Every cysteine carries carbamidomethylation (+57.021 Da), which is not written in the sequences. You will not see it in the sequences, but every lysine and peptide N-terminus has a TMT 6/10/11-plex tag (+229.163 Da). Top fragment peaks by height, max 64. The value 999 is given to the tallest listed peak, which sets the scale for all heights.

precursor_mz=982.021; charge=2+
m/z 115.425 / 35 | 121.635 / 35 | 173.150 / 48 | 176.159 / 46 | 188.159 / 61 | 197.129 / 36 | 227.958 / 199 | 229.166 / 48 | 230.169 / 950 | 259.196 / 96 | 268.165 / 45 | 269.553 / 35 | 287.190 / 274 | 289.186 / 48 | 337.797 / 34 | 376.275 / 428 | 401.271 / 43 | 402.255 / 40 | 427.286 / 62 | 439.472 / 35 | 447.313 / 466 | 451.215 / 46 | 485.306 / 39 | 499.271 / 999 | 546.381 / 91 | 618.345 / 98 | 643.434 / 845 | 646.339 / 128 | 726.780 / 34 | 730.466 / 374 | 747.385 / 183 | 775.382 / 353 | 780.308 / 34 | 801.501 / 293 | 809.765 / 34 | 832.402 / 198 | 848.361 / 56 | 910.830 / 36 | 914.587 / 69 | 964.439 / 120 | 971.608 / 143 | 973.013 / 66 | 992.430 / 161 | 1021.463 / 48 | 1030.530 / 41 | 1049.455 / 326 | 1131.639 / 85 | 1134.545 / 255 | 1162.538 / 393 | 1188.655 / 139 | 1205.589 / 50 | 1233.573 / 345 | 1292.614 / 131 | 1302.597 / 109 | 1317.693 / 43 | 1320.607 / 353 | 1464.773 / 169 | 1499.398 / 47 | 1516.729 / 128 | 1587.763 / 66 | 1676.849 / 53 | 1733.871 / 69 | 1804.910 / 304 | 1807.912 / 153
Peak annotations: 376.275: y1 +K, 447.313: y2 +A, 546.381: y3 +V, 643.434: y4 +P, 730.466: y5 +S, 801.501: y6 +A, 914.587: y7 +L, 971.608: y8 +G, 1131.639: y9 +C, 1188.655: y10 +G, 1317.693: y11 +E, 1464.773: y12 +F, 1676.849: y14 +PD, 287.190: b1 +G, 499.271: b3 +PD, 646.339: b4 +F, 775.382: b5 +E, 832.402: b6 +G, 992.430: b7 +C, 1049.455: b8 +G, 1162.538: b9 +L, 1233.573: b10 +A, 1320.607: b11 +S, 1516.729: b13 +PV, 1587.763: b14 +A, 1302.597: b11-H2O, 259.196: a1, 618.345: a4, 747.385: a5, 964.439: a7, 1021.463: a8, 1134.545: a9, 1292.614: a11, 973.013: precursor-H2O(2+), 197.129: internal PV, 268.165: internal PVA, 230.169: whole tag
Top candidate: GPDFEGCGLASPVAK
Reliability: 0.99
Alternatives: none
Cleavages seen: 13 of 14
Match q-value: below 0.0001
Protein match: Papilin (Ppn, Q868Z9)
Species: Drosophila melanogaster
Measured neutral mass: 1962.027 Da

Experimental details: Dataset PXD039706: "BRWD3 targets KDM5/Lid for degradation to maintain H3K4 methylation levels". Sample: Drosophila melanogaster. Cleaved with trypsin. Data were collected with HCD fragmentation on Orbitrap Fusion.